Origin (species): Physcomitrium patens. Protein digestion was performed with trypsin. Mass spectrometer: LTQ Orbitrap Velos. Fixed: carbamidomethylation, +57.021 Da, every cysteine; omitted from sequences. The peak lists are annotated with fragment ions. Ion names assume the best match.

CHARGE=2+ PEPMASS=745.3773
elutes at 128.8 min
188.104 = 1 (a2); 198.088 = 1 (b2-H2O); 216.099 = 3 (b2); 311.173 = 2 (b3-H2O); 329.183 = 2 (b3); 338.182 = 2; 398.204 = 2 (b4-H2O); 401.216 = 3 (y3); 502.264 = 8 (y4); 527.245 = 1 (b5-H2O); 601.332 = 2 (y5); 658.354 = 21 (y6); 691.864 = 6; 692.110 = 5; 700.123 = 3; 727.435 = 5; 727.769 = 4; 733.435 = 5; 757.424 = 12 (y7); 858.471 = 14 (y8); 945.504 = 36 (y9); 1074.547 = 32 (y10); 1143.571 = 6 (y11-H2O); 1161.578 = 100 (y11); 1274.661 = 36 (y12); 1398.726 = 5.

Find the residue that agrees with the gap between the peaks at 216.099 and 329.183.
The difference is 113.084, which corresponds to leucine or isoleucine (L/I), residue mass 113.084.

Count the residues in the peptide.
The peptide has 14 residues.

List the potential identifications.
NTLSESTVGVTPER, high, 99%

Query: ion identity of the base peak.
The peak at m/z 1161.578 is y11: the last 11 residues (SESTVGVTPER), charge 1+.